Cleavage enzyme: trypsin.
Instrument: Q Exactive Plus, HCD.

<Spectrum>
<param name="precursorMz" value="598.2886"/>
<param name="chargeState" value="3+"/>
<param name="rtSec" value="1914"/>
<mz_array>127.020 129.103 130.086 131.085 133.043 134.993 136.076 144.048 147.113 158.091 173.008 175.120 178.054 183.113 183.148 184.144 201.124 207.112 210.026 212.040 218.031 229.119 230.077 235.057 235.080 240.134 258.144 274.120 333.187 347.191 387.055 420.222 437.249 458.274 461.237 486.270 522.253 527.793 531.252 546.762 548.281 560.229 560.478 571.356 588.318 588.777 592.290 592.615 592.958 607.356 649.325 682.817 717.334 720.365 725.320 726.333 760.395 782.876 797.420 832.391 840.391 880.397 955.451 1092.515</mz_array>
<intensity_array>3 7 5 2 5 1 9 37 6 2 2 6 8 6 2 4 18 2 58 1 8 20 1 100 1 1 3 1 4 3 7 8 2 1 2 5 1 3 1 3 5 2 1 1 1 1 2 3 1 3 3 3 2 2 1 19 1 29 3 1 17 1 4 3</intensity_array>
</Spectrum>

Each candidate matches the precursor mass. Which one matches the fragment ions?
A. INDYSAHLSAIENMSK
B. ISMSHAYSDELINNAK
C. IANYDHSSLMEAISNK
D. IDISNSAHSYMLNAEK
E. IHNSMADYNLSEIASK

Which one? D, IDISNSAHSYMLNAEK.

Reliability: secure
Interpreted peaks: {"129.103": "y1-H2O", "130.086": "y1-NH3", "136.076": "imm. Y", "147.113": "y1", "201.124": "a2", "229.119": "b2", "258.144": "y2-H2O", "347.191": "y3", "461.237": "y4", "522.253": "y14+++", "546.762": "y9++", "592.290": "p-H2O+++", "592.615": "p-NH3+++", "682.817": "y12++", "717.334": "y13-H2O++", "726.333": "y13++", "782.876": "y14++", "840.391": "y15++", "955.451": "y8", "1092.515": "y9"}